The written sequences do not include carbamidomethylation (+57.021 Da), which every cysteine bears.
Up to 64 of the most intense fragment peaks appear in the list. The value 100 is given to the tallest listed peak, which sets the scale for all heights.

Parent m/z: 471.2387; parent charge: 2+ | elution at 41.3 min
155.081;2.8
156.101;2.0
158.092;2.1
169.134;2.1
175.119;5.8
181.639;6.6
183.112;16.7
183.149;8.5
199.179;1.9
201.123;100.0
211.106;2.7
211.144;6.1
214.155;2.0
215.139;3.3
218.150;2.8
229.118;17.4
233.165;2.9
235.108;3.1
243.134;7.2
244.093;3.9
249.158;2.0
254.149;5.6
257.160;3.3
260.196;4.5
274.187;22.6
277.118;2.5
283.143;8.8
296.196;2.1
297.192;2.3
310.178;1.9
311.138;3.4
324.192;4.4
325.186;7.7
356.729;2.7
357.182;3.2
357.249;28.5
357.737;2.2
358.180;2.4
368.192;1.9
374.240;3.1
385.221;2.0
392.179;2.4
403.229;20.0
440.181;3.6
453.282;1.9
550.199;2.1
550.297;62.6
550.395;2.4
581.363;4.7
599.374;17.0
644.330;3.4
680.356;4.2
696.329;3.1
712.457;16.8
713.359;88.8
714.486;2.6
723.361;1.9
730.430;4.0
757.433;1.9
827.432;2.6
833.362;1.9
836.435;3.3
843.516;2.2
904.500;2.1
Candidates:
- DLYFEVR - 0.99
Theoretical neutral mass: 940.4654 Da | Matched intensity: 62% | Bond coverage: 5 of 6 | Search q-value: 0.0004 | From protein: Choline-phosphate cytidylyltransferase (PCT1, P13259) | Position in protein: 293-299 | Protein's organism: Saccharomyces cerevisiae | Precursor neutral mass: 940.463 Da | Stretches of unproven order: D1-L2
Peak labels: [(158.092, "y1-NH3"), (175.119, "y1"), (201.123, "a2"), (211.106, "b2-H2O"), (229.118, "b2"), (257.160, "y2-NH3"), (274.187, "y2"), (277.118, "internal FE"), (283.143, "internal YF-CO"), (311.138, "internal YF"), (357.182, "y5++"), (385.221, "y3-H2O"), (392.179, "b3"), (403.229, "y3"), (440.181, "internal YFE"), (550.297, "y4"), (696.329, "y5-NH3"), (713.359, "y5")]

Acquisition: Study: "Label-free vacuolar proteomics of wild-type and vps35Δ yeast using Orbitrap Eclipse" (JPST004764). The sample under study is from Saccharomyces cerevisiae. Sample conditions: strain: BY4741; material: isolated vacuoles; genotype: vps35 deletion; time: stationary phase. The digestion used trypsin. The peptide ions were fragmented by HCD; the mass spectrometer was Orbitrap Eclipse.